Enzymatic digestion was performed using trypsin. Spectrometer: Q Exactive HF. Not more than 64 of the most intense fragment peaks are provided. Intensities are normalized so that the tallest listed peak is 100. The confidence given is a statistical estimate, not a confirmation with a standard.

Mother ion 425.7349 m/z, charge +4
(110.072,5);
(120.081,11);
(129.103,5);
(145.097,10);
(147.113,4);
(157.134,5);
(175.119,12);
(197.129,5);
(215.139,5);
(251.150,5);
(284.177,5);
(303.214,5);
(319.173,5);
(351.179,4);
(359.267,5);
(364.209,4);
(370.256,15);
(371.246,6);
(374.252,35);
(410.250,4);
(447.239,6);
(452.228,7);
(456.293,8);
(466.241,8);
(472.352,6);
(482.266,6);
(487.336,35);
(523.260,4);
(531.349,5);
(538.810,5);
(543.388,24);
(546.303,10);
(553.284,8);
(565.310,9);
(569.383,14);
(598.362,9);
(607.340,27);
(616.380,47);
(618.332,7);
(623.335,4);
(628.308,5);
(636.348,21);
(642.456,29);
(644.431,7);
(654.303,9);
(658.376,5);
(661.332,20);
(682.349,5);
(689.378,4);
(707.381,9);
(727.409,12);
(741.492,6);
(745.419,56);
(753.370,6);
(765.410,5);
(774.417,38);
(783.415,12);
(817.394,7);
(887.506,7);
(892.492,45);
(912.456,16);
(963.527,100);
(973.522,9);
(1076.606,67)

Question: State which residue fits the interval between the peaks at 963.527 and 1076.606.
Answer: The spacing of 113.079 matches leucine or isoleucine (L/I), whose residue mass is 113.084.

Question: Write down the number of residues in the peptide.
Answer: 15 residues.

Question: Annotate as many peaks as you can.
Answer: y1 175.119 | y2 303.214 | y3 374.252 | y4 487.336 | y5 616.380 | y6 745.419 | y7 892.492 | y8 963.527 | y8 2+ 482.266 | y9 1076.606 | y9 2+ 538.810 | y10 2+ 607.340 | y6-H2O 727.409 | y6-H2O 2+ 364.209 | a2 145.097 | internal-HL 251.150 | internal-NVH 351.179 | internal-TNVH 452.228 | immonium H 110.072 | immonium F 120.081

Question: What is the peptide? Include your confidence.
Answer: TATNVHLAFEEIAKR (99%)

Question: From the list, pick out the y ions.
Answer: y1, y2, y3, y4, y5, y6, y7, y8, y9 and y10.

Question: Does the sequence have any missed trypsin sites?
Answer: 1 (after K14).